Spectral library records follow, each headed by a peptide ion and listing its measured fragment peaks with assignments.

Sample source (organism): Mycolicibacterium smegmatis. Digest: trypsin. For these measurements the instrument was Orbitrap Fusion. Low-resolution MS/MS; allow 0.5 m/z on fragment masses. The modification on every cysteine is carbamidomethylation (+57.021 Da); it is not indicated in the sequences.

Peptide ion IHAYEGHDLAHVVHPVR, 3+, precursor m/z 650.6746
129.03 17
136.07 38 immonium Y
166.02 77
175.05 38 y1
178.23 15
181.13 13
209.13 35
223.11 25 a2
234.10 24
235.18 16
251.20 100 b2
252.08 14
304.13 9 b3-H2O or y5++
322.27 35 b3
354.28 30
371.18 35 y3
372.32 10 y3 M+1
405.55 21
412.14 8
422.31 20 y7++
423.28 11
439.18 12
462.30 33 b8++
473.30 10
477.18 9
497.79 17
508.40 54 y4
509.39 16 y4 M+1
521.49 11
531.59 13
557.19 15
566.26 12
572.14 12 y10++
607.44 52 y5
608.43 22 y5 M+1
613.26 37 y16+++
614.13 23
668.93 27 y12++
673.15 25
706.47 43 y6
707.51 14 y6 M+1
724.48 17
733.60 29 y13++
758.40 28
780.71 12
781.60 17 b14-H2O++
786.38 17
815.25 50 y14++
842.48 9
843.61 47 y7
844.47 14 y7 M+1
850.69 61 y15++
851.70 38
914.56 42 y8
915.67 18 y8 M+1
923.32 11 b8
966.43 9
994.57 29
1027.60 13 y9
1028.58 10 y9 M+1
1095.42 11
1142.71 17 y10
1143.80 17
1162.71 10
Confidence in the match: near certain, 99%

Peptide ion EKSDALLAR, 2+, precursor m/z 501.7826
129.13 97
130.19 6
139.08 4
147.09 2
157.15 4 y1-H2O
158.14 4
159.06 3
171.09 2
175.09 16 y1
185.18 6
186.17 1
187.16 2
195.12 3
204.16 1
212.20 1
214.05 1
222.15 17
223.05 5
226.20 2
227.17 1
229.18 3 y2-NH3
230.01 1
235.16 1
240.20 39 b2-H2O
241.15 4
244.14 3
246.16 12 y2
258.11 3 b2
274.12 7
309.20 6
327.18 6 b3-H2O
341.41 2
342.16 6 y3-NH3
345.16 4 b3
359.25 20 y3
360.25 2 y3 M+1
369.11 2
387.17 6
424.26 3
428.14 3
428.78 4
437.36 14 y8++
442.19 7 b4-H2O
472.27 23 y4
473.23 3 y4 M+1
484.00 5
492.98 13 prec-H2O++
495.28 3
543.38 49 y5
544.38 9 y5 M+1
581.45 2
598.25 3
599.19 1
608.33 1
624.34 1
642.41 2
658.44 24 y6
659.40 6 y6 M+1
727.47 7 y7-H2O
728.49 3
745.49 100 y7
746.49 26 y7 M+1
747.62 1
883.41 2
Confidence in the match: near certain, 99%

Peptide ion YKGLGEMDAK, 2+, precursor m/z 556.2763
129.11 100 y1-H2O
130.13 12
136.07 23
141.18 2
143.00 4
147.08 12 y1
156.96 2
169.15 2
171.08 3
175.08 5
183.11 3
186.18 3
187.14 6
197.35 2
200.14 4 y2-H2O
201.12 3
214.29 4
215.23 2
218.18 28 y2
228.15 3
229.13 2
247.19 9
275.22 6 b2-NH3
292.17 9 b2
299.16 4
300.17 3
327.18 4
329.19 4
333.16 7 y3
349.14 5 b3
357.23 4
383.17 2
409.08 2
412.34 4
433.22 4
434.40 3
435.54 2
464.28 8 y4
474.93 13 y9++
488.26 2
497.55 2
504.24 3
510.44 3
525.08 3
539.46 3
543.31 3
547.62 4
575.29 2 y5-H2O
592.92 5
603.51 3
646.29 2
648.35 2 b6
650.36 14 y6
674.24 2
731.39 7
732.40 2
763.33 4 y7
802.34 3 y8-H2O
820.43 45 y8
821.32 15 y8 M+1
827.41 2
836.65 3
894.58 3
948.49 4
Confidence in the match: near certain, 99%

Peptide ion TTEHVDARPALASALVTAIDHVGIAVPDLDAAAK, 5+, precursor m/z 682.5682
129.16 18 y1-H2O
130.09 13
143.10 9
147.16 14 y1
157.18 8
175.11 11 a2
185.11 24 b2-H2O
213.06 25
218.21 15 y2
225.20 10
258.11 11
289.23 13 y3
300.20 16
326.23 12
360.26 26 y4
400.92 92 y8++
441.22 27
442.21 12
469.19 18 b4
475.29 17 y5
510.32 8
512.22 17
536.30 10
538.28 10
565.46 10
568.27 10 b5
583.25 15
588.39 28 y6
596.70 16
631.83 15 b12++
632.62 12
637.34 14
666.56 40
675.63 45 b13++
702.05 52
703.33 53 y7
704.38 16 y7 M+1
711.17 66 b14++
712.10 18
724.11 28
767.54 42 b15++
768.18 44
776.41 100 b23+++
800.50 90 y8
801.49 38 y8 M+1
804.73 24
814.21 24
837.93 18
858.85 26
868.32 10
878.57 16
879.70 19
894.22 14 b18-H2O++
929.76 9
938.98 9 y19++
966.56 17
971.73 8
977.42 11
998.34 10
1017.36 27 b20++ or b30+++
1018.16 10
1140.72 9 y12
1163.99 9 b23++
1164.83 11
Confidence in the match: near certain, 99%

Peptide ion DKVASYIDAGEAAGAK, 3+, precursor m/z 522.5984
129.14 32 y1-H2O
130.09 28
136.09 50 immonium Y
147.04 25 y1
157.09 9
159.08 37
175.11 13
183.15 19
185.20 16
187.08 32
200.10 10
201.11 22 y2-NH3
215.15 20
217.11 12
218.21 11 y2
223.18 10
226.10 10 b2-H2O
229.16 39
232.17 18
243.19 15
244.17 20 b2
249.07 9
258.12 28
275.25 48 y3
289.13 13
310.20 13
311.19 17
325.27 18
343.19 17 b3
344.46 14
346.19 28 y4
386.31 10 a4 or y9-H2O++
414.16 15
417.24 50 y5
418.16 12 y5 M+1
479.08 15
483.20 11
487.28 15
488.25 18
500.13 11
517.23 18
546.33 21 y6
557.99 11
559.26 15
575.24 9 b11++
603.34 100 y7
604.31 27 y7 M+1
632.29 11
646.36 33 b13++ or b6-H2O
664.44 52 b6
665.30 18 b6 M+1
674.44 40 y8
688.36 20
703.31 20
715.54 9
716.34 12
771.45 10
777.42 9 b7
789.41 77 y9
790.41 26 y9 M+1
816.44 10
826.33 13
832.55 14
892.45 12 b8
Confidence in the match: near certain, 99%